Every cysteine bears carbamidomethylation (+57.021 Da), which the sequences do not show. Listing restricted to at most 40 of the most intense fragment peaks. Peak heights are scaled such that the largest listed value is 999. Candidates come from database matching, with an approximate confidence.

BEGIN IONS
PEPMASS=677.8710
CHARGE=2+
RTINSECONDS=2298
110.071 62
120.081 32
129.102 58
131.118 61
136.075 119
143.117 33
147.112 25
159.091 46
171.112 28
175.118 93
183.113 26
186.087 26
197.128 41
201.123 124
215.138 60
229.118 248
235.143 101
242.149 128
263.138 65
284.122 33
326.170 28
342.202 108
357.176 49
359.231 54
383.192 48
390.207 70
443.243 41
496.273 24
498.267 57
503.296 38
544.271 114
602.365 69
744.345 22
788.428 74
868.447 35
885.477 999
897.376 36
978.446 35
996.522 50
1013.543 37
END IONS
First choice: IDLQPGEVISQR
Reliability: 99%
Modified residues: none; Chemical formula: C58H99N17O20; Calculated monoisotopic mass: 1353.7252 Da; Precursor error: +1.6 ppm; Matched intensity: 68%; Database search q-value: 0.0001; Measured neutral mass: 1353.727 Da
Fragment annotation: 885.477 = y8; 229.118 = b2; 242.149 = LQ internal; 201.123 = a2; 342.202 = b3; 175.118 = y1; 788.428 = y7; 390.207 = y3; 602.365 = y5; 498.267 = y9-H2O++; 996.522 = y9-NH3; 357.176 = DLQ internal; 383.192 = PGEV internal; 443.243 = y8++; 503.296 = y4; 1013.543 = y9; 868.447 = y8-NH3; 284.122 = PGE internal; 496.273 = PGEVI internal

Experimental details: The digestion used trypsin. Instrument: Q Exactive, HCD.